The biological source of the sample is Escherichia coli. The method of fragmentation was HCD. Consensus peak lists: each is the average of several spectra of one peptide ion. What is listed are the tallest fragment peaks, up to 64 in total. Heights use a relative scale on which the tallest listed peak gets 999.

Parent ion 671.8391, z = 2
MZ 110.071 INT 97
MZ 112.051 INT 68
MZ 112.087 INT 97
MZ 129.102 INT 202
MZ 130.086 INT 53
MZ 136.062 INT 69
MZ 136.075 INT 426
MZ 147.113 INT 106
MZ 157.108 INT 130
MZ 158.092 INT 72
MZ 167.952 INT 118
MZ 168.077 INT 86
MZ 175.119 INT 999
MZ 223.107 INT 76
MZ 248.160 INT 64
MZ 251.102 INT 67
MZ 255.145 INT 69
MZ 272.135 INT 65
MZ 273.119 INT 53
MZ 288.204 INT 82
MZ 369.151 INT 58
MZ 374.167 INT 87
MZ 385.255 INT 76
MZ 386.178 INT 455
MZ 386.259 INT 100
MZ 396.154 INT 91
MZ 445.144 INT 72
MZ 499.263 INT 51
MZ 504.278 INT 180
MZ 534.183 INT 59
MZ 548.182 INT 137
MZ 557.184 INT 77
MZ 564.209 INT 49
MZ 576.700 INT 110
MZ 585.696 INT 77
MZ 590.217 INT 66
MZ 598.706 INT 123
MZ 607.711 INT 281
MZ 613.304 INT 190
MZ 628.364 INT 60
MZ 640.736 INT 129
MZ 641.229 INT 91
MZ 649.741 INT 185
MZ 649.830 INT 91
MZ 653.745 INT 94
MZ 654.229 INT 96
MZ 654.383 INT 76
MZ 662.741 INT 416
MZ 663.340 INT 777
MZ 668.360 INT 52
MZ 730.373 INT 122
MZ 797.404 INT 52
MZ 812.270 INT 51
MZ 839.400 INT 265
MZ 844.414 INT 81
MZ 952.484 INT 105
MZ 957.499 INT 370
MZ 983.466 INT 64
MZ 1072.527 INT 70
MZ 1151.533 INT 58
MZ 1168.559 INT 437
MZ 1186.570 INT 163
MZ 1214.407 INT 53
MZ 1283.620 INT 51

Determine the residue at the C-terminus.
Arginine (R)

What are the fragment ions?
175.119  y1 +R
504.278  y4 +ITD
730.373  y6 +PE
957.499  y8 +VN(+14.02)
1072.527  y9 +D
1186.570  y10 +N
386.178  b3 +RND
613.304  b5 +VN(+14.02)
839.400  b7 +PE
952.484  b8 +I
1168.559  b10 +TD
157.108  y1-H2O
158.092  y1-NH3
272.135  y2-H2O
273.119  y2-NH3
374.167  y3-NH3
369.151  b3-NH3
1151.533  b10-NH3
112.087  immonium R-NH3

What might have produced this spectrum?
  RNDVN(+14.02)PEITDR [99%]

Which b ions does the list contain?
b3, b5, b7, b8 and b10.

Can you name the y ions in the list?
y1, y4, y6, y8, y9 and y10.